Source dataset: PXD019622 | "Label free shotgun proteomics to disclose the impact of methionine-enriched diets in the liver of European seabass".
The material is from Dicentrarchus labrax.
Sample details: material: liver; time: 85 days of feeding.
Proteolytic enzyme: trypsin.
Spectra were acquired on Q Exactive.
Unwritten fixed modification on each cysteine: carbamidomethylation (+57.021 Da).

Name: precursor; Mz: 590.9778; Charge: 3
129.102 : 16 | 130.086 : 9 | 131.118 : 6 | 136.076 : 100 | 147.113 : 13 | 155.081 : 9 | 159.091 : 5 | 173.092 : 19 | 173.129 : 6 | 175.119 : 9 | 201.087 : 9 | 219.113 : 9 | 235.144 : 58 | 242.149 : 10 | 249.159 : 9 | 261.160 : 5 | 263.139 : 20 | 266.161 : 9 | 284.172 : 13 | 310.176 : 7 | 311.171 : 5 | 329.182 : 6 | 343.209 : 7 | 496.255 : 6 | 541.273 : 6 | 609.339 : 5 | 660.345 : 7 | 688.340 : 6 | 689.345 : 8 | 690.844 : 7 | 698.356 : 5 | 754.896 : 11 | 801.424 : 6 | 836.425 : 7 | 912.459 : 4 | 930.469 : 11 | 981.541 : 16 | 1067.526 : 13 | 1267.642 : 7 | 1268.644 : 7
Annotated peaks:
147.113,y1+ +K
284.172,y2+ +H
541.273,y4+ +EQ
688.340,y5+ +F
801.424,y6+ +L
930.469,y7+ +E
1067.526,y8+ +H
1267.642,y10+ +SL
698.356,y11++ +Q
754.896,y12++ +L
836.425,y13++ +Y
263.139,b2+ +VY
129.102,y1-H2O+
130.086,y1-NH3+
266.161,y2-H2O+
912.459,y7-H2O+
689.345,y11-H2O++
235.144,a2+
242.149,int(LQ)
261.160,int(LF)
311.171,int(LQS-H2O)
329.182,int(LQS)
136.076,imm. Y
1268.644,y10+ iso1
Candidate sequences:
1. VYLQSLHELFEQHK (confident)
Theoretical neutral mass: 1769.9101 Da | Mass error: +0.8 ppm | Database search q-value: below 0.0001 | Order not fixed by the main ion series: S5-L6, E11-Q12